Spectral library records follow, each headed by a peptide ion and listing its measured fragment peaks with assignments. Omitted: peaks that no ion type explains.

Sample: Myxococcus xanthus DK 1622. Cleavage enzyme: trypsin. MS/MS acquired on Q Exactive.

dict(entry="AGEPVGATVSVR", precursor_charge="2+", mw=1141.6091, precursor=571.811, peaks={84.045: (10, "immonium E-18"), 101.071: (9, "a2"), 102.056: (38, "immonium E"), 129.066: (24, "b2"), 175.119: (18, "y1"), 230.114: (6, "a3"), 254.150: (9, "internal-PVG"), 258.108: (10, "b3"), 284.125: (4, "internal-GEP"), 325.186: (6, "internal-PVGA"), 355.162: (4, "b4"), 361.219: (8, "y3"), 426.236: (5, "a5"), 443.262: (60, "y9(2+)"), 454.230: (5, "b5"), 460.287: (8, "y4"), 561.336: (18, "y5"), 632.377: (10, "y6"), 689.394: (100, "y7"), 788.466: (26, "y8"), 885.515: (42, "y9")})
Confidence: 99%

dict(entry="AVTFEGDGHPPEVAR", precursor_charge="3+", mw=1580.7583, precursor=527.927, peaks={110.072: (46, "immonium H"), 120.081: (44, "immonium F"), 143.118: (73, "a2"), 171.113: (43, "b2"), 173.129: (8, "internal-VT-28"), 175.119: (38, "y1"), 183.113: (10, "internal-VT-18"), 195.087: (7, "internal-GH"), 201.123: (30, "internal-VT"), 221.128: (51, "internal-TF-28"), 229.119: (7, "internal-EV"), 249.123: (18, "internal-TF"), 254.150: (9, "b3-18"), 272.161: (8, "b3"), 334.690: (12, "y6(2+)"), 345.224: (7, "y3"), 517.753: (14, "y10(2+)"), 571.317: (18, "y5"), 573.271: (8, "y11-18(2+)"), 582.269: (16, "y11(2+)"), 655.809: (12, "y12(2+)"), 668.373: (100, "y6"), 706.332: (11, "y13(2+)"), 862.452: (10, "y8")})
Confidence: 99%

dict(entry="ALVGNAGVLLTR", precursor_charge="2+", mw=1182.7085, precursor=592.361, peaks={86.097: (64, "immonium L/I"), 87.056: (7, "immonium N"), 101.071: (6, "internal-AG-28"), 129.066: (2, "internal-AG"), 129.103: (5, "internal-VG-28"), 157.098: (7, "internal-VG"), 157.134: (89, "a2"), 158.093: (3, "y1-17"), 172.071: (4, "internal-GN"), 175.119: (18, "y1"), 185.128: (99, "b2"), 185.164: (7, "internal-LV-28"), 186.088: (5, "internal-NA"), 213.159: (3, "internal-LV"), 228.134: (4, "internal-AGV"), 243.108: (7, "internal-GNA"), 270.181: (4, "internal-LVG"), 271.140: (11, "internal-VGN"), 276.166: (11, "y2"), 284.197: (7, "b3"), 341.219: (4, "b4"), 342.178: (8, "internal-VGNA"), 389.252: (9, "y3"), 438.235: (6, "b5-17"), 491.294: (4, "y10-18(2+)"), 502.335: (26, "y4"), 509.273: (2, "b6-17"), 601.407: (9, "y5"), 658.425: (59, "y6"), 729.462: (27, "y7"), 843.505: (21, "y8"), 883.502: (8, "y9-17"), 900.525: (100, "y9"), 982.560: (4, "y10-17"), 999.593: (41, "y10")})
Confidence: 99%

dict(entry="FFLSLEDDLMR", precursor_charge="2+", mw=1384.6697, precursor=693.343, peaks={104.053: (1, "immonium M"), 120.081: (100, "immonium F"), 158.092: (2, "y1-17"), 173.129: (5, "internal-LS-28"), 175.119: (13, "y1"), 201.123: (14, "internal-LS"), 215.138: (2, "internal-LE-28"), 229.118: (3, "internal-DL"), 233.165: (6, "internal-FL-28"), 243.134: (1, "internal-LE"), 261.160: (3, "internal-FL"), 267.149: (84, "a2"), 289.131: (2, "y2-17"), 295.144: (48, "b2"), 306.159: (2, "y2"), 330.181: (6, "internal-FLS-18"), 348.191: (3, "internal-FLS"), 408.228: (4, "b3"), 419.244: (12, "y3"), 477.247: (3, "b4-18"), 495.263: (2, "b4"), 534.271: (10, "y4"), 649.296: (10, "y5"), 760.323: (2, "y6-18"), 778.338: (21, "y6"), 891.424: (18, "y7"), 960.438: (2, "y8-18"), 978.456: (53, "y8"), 1073.529: (2, "y9-18"), 1074.521: (2, "y9-17"), 1091.540: (37, "y9"), 1238.616: (3, "y10")})
Confidence: 99%

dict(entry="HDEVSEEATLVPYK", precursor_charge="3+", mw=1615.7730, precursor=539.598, peaks={129.102: (29, "y1-18"), 130.087: (14, "y1-17"), 136.076: (21, "immonium Y"), 147.113: (22, "y1"), 155.081: (6, "internal-AT-18"), 169.134: (5, "internal-VP-28"), 173.092: (7, "internal-AT"), 185.165: (19, "internal-LV-28"), 187.108: (5, "internal-VS"), 187.144: (14, "internal-TL-28"), 197.129: (9, "internal-VP"), 199.071: (8, "internal-SE-18"), 201.088: (7, "internal-EA"), 213.160: (7, "internal-LV"), 215.139: (11, "internal-TL"), 217.082: (9, "internal-SE"), 233.128: (19, "internal-PY-28"), 253.093: (23, "b2"), 261.123: (14, "internal-PY"), 310.175: (14, "y2"), 364.125: (9, "b3-18"), 382.135: (20, "b3"), 407.229: (100, "y3"), 453.208: (8, "a4"), 481.203: (22, "b4"), 506.299: (21, "y4"), 550.226: (19, "b5-18"), 568.238: (12, "b5"), 619.384: (10, "y5"), 679.266: (9, "b6-18"), 697.278: (20, "b6"), 720.428: (16, "y6"), 773.460: (5, "y7-18"), 791.467: (9, "y7"), 826.320: (20, "b7")})
Confidence: 99%